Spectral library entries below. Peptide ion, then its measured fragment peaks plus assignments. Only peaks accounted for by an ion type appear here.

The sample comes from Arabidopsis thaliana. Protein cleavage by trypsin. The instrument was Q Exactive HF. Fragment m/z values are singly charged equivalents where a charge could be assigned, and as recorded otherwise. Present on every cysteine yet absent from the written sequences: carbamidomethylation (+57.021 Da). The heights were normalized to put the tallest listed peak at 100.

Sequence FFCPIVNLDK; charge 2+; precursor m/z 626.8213
120.081=69 [Imm-F]
129.102=6 [y(1)-H2O]
130.086=2 [y(1)-NH3]
133.043=49 [Imm-C(cam)]
147.113=6 [y(1)]
183.149=5 [internal-PI-CO]
185.165=2 [internal-IV-CO]
200.139=5 [internal-NL-CO]
211.144=6 [internal-PI]
213.160=2 [internal-IV]
214.118=2 [internal-VN]
228.135=5 [internal-NL]
230.095=2 [internal-CP-CO]
258.090=2 [internal-CP]
262.139=5 [y(2)]
267.149=75 [a(2)]
295.144=30 [b(2)]
308.106=8 [internal-FC]
310.213=4 [internal-PIV]
327.202=3 [internal-IVN]
371.174=8 [internal-CPI]
375.224=4 [y(3)]
424.255=8 [internal-PIVN]
427.180=3 [a(3)]
455.174=15 [b(3)]
470.243=4 [internal-CPIV]
470.750=7 [y(8)-H2O++]
472.239=2 [y(4)-NH3]
489.267=17 [y(4)]
537.339=4 [internal-PIVNL]
588.336=20 [y(5)]
652.366=6 [internal-PIVNLD]
701.423=7 [y(6)]
781.447=2 [y(7)-NH3]
798.472=100 [y(7)]
941.475=5 [y(8)-NH3]
958.503=65 [y(8)]
Estimated probability: 0.99